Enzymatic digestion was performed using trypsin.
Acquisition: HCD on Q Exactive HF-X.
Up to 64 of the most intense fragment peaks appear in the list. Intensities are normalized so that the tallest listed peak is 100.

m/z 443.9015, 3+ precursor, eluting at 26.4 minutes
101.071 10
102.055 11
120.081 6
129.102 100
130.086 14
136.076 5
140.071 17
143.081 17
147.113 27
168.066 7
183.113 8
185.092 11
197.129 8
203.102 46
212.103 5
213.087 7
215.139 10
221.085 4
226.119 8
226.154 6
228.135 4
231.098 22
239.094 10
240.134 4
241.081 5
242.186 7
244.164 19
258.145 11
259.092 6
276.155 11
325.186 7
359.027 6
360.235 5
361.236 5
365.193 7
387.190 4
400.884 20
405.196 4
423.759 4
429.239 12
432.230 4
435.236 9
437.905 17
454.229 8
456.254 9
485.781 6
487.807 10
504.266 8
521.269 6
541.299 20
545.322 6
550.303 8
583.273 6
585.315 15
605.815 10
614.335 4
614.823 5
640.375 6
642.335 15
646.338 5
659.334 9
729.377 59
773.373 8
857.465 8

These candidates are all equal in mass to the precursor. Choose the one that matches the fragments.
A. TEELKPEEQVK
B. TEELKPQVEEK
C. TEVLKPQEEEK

Candidate B, TEELKPQVEEK. b and y ions with a match: 9 for A, 13 for B and 7 for C.

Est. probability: 99%
Assigned peaks:
ion	m/z
y(1) +K	147.113
y(2) +E	276.155
y(3) +E	405.196
y(3)^2	203.102
y(4) +V	504.266
y(6) +PQ	729.377
y(6)^2	365.193
y(7) +K	857.465
y(7)^2	429.239
y(8)^2 +L	485.781
y(9)^2 +E	550.303
y(10)^2 +E	614.823
b(2) +TE	231.098
y(1)-H2O	129.102
y(1)-NH3	130.086
y(2)-H2O	258.145
y(3)-H2O	387.190
y(9)-H2O^2	541.299
y(10)-H2O^2	605.815
b(2)-H2O	213.087
int PQ	226.119
int KP	226.154
int QV	228.135
int EE-H2O	241.081
int LK	242.186
int EE	259.092
int PQV	325.186
int PQVE	454.229
int PQVEE	583.273
immonium Q	101.071
immonium E	102.055